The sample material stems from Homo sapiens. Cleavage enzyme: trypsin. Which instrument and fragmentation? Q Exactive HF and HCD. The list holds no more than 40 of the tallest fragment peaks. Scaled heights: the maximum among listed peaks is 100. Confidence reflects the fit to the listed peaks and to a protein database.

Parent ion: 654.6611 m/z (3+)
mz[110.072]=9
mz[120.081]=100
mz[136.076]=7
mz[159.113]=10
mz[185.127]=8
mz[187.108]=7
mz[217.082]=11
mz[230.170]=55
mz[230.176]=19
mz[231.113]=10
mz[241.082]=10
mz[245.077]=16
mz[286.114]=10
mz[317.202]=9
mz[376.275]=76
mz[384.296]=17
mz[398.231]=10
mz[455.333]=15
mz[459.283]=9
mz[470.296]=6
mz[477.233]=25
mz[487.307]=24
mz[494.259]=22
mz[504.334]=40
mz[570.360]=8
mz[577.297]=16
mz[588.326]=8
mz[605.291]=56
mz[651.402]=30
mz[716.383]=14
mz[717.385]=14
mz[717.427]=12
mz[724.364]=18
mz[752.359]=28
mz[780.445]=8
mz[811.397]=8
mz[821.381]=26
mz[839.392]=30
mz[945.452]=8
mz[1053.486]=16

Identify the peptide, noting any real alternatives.
(+229.16)-SC(+57.02)QFSVDEEFQK(+229.16)
Match probability: 0.99

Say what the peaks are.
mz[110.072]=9 [?]
mz[120.081]=100 [imm. F]
mz[136.076]=7 [?]
mz[159.113]=10 [int. SV-CO]
mz[185.127]=8 [?]
mz[187.108]=7 [int. SV]
mz[217.082]=11 [int. DE-CO]
mz[230.170]=55 [cleaved tag]
mz[230.176]=19 [?]
mz[231.113]=10 [?]
mz[241.082]=10 [?]
mz[245.077]=16 [int. DE]
mz[286.114]=10 [?]
mz[317.202]=9 [b1]
mz[376.275]=76 [y1]
mz[384.296]=17 [?]
mz[398.231]=10 [?]
mz[455.333]=15 [?]
mz[459.283]=9 [?]
mz[470.296]=6 [?]
mz[477.233]=25 [b2]
mz[487.307]=24 [y2-NH3]
mz[494.259]=22 [?]
mz[504.334]=40 [y2]
mz[570.360]=8 [?]
mz[577.297]=16 [a3]
mz[588.326]=8 [?]
mz[605.291]=56 [b3]
mz[651.402]=30 [y3]
mz[716.383]=14 [?]
mz[717.385]=14 [?]
mz[717.427]=12 [?]
mz[724.364]=18 [a4]
mz[752.359]=28 [b4]
mz[780.445]=8 [y4]
mz[811.397]=8 [a5]
mz[821.381]=26 [b5-H2O]
mz[839.392]=30 [b5]
mz[945.452]=8 [?]
mz[1053.486]=16 [b7]

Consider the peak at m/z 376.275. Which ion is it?
That's y1 at m/z 376.275, in other words the last residue (K), charge 1+.

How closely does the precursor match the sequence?
Theoretical m/z 654.6608; mass error +0.4 ppm.

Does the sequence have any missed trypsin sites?
No site was missed.